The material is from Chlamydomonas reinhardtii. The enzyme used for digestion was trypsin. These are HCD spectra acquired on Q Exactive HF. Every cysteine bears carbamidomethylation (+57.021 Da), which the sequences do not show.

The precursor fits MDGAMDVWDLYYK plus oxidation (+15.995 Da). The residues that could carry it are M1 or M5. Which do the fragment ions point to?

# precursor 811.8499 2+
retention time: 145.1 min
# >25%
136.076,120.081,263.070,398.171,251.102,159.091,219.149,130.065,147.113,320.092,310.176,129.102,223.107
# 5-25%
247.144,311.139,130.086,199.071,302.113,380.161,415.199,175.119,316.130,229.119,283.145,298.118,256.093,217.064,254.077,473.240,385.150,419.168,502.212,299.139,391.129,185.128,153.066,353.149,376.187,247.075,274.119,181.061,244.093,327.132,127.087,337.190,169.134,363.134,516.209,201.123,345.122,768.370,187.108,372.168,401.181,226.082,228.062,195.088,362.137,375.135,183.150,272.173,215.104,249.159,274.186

Modification at M1 explains b2 at 263.070, b3 at 320.092 and b4 at 391.129; modification at M5 does not. The modified residue is M1: M(+15.99)DGAMDVWDLYYK.

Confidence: 0.95
Assigned peaks:
mz,ion
147.11,y1
310.18,y2
473.24,y3
263.07,b2
320.09,b3
391.13,b4
129.10,y1-18
130.09,y1-17
199.07,b2-64
256.09,b3-64
327.13,b4-64
363.13,a4
244.09,int. DGA
375.14,int. DGAM
401.18,int. DVW
415.20,int. WDL
516.21,int. DVWD
136.08,imm. Y
159.09,imm. W